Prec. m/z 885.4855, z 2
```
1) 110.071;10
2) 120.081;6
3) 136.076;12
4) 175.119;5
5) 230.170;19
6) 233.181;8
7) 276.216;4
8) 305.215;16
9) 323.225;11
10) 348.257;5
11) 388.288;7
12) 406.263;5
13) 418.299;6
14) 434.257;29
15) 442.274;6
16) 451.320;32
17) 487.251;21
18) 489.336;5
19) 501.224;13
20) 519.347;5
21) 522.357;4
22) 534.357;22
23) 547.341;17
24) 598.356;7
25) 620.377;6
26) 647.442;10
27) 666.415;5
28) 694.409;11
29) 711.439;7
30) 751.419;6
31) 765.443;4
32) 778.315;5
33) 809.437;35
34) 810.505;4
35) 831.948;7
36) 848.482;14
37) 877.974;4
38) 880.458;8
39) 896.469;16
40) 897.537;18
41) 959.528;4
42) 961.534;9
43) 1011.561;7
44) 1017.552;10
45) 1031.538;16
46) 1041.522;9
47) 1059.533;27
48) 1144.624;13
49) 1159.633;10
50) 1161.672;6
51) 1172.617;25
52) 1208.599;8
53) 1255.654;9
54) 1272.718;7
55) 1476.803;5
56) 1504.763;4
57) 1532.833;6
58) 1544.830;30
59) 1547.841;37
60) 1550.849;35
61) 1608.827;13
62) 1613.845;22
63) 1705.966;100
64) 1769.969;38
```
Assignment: [TMTpro]-EIFDSYIM[Oxidation]K[TMTpro]
How sure: firm, 99%
Alternative assignments: none in contention
Share of listed intensity explained: 47% | Bond coverage: 8 of 8 | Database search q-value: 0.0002 | Stretches of unproven order: none
Assignments:
  120.081 immonium F
  136.076 immonium Y
  305.215 cleaved tag
  406.263 a1
  434.257 b1
  451.320 y1
  519.347 a2
  534.357 y2-CH4SO
  547.341 b2
  598.356 y2
  647.442 y3-CH4SO
  666.415 a3
  694.409 b3
  711.439 y3
  809.437 b4
  810.505 y4-CH4SO
  896.469 b5
  897.537 y5-CH4SO
  961.534 y5
  1031.538 a6
  1041.522 b6-H2O
  1059.533 b6
  1144.624 a7
  1159.633 y7-CH4SO
  1172.617 b7
  1255.654 b8-CH4SO
  1272.718 y8-CH4SO
  1769.969 parent

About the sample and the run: The sample comes from Rattus norvegicus. Sample conditions: material: hippocampus; time: young adult (8 weeks old at start); tmt mix: ethanol gavage and water gavage rats; fraction: 5. Proteins were cut into peptides with trypsin. Measurements were performed with Q Exactive HF as the instrument.